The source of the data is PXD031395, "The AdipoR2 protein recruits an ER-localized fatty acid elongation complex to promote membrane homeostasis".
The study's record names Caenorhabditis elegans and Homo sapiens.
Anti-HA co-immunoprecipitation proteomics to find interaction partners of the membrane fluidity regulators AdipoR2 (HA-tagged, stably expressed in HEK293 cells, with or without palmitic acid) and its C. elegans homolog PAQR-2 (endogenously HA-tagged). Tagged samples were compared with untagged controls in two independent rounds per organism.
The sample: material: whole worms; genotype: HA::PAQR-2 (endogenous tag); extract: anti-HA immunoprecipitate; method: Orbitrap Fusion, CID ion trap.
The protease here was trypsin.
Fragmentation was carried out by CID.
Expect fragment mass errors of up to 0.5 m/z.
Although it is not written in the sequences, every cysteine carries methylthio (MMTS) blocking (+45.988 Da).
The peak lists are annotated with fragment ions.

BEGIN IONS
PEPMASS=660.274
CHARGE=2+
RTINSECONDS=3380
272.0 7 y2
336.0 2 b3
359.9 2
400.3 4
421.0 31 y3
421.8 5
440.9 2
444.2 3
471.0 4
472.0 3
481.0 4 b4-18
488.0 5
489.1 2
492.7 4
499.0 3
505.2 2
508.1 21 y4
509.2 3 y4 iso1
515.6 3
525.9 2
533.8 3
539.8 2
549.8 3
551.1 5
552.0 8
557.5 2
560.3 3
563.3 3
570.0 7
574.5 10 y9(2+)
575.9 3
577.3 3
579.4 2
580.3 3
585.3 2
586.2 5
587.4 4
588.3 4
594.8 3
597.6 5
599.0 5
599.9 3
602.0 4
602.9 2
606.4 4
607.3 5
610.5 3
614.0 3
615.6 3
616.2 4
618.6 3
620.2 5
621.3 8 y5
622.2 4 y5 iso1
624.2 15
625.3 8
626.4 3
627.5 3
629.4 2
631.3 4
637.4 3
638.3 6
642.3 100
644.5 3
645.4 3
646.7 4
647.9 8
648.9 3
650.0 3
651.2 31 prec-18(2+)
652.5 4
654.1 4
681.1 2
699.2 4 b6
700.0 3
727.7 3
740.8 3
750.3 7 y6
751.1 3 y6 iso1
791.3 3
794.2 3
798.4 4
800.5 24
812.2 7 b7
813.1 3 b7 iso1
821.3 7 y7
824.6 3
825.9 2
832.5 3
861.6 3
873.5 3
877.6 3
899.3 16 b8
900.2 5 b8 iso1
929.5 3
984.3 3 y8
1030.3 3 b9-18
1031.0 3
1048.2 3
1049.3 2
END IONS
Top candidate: GDYYAEISCPR
Chance of being right: 0.99
Modifications: only the fixed ones | Formula: C56H82N14O19S2 | Explained intensity: 31% | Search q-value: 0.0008 | Source protein: Conserved secreted protein (stha-3, Q9XWS6) | Taxon: Caenorhabditis elegans | Precursor neutral mass: 1318.533 Da | Order not shown by the fragments: G1-D2, P10-R11